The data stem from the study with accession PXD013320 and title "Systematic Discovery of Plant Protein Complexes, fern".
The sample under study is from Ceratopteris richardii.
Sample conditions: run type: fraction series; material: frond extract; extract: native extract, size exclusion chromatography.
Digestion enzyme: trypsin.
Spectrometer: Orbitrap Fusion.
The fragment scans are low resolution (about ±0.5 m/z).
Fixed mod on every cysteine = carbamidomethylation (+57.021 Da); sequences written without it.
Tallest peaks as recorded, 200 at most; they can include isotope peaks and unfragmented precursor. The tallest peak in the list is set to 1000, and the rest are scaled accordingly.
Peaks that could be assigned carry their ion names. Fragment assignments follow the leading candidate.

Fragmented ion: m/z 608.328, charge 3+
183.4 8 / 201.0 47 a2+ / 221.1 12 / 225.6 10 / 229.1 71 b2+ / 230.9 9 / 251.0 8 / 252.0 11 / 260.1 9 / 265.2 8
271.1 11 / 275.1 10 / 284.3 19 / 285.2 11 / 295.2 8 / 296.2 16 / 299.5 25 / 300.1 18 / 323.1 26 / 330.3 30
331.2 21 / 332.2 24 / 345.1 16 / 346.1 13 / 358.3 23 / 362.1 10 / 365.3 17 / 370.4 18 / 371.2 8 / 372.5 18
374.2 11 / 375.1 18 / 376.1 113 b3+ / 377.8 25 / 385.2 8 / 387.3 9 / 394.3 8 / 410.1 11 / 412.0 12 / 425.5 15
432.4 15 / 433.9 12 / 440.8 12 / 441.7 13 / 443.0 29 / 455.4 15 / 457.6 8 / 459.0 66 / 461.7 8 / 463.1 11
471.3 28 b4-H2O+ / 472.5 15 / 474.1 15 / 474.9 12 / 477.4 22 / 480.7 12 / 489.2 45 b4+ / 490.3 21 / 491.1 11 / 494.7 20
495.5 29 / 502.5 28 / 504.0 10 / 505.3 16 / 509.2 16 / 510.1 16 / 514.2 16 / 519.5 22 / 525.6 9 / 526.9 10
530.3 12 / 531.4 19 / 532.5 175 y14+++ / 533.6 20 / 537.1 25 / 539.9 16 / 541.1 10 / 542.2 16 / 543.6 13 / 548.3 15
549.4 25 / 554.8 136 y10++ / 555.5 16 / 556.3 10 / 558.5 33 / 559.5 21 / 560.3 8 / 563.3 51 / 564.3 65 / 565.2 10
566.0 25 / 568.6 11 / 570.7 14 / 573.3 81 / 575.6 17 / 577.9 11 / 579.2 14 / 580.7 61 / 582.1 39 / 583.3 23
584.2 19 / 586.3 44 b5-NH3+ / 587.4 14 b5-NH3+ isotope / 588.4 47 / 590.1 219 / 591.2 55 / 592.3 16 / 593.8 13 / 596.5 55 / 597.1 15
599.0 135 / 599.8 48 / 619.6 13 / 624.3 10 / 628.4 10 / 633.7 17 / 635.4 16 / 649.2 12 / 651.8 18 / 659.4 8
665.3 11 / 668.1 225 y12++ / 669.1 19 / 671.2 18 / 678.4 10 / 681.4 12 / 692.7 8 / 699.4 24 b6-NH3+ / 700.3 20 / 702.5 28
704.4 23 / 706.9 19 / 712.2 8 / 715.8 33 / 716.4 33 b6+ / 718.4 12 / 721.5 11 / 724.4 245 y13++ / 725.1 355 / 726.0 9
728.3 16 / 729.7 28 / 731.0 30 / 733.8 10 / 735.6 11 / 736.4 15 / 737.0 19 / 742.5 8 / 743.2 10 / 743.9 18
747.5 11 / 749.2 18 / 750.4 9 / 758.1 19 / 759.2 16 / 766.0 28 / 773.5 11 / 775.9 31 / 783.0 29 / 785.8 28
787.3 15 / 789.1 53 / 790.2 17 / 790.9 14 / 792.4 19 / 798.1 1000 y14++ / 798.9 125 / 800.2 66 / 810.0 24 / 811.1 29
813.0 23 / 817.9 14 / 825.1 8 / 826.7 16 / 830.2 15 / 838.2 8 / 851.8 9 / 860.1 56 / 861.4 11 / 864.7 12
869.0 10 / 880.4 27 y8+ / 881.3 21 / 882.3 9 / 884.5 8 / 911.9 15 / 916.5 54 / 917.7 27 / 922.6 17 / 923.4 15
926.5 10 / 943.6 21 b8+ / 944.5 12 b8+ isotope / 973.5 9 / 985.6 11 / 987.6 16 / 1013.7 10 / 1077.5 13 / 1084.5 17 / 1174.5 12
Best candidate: DLFLNINIPTVPSDHK
Match confidence: 0.99
Monoisotopic mass: 1821.9625 Da
Backbone bonds with an ion: 5 of 15
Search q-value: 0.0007
Protein: Survival protein SurE-like phosphatase/nucleotidase domain-containing protein (KP509_18G063200, A0A8T2SQ37)
Species: Ceratopteris richardii
Measured neutral mass: 1821.962 Da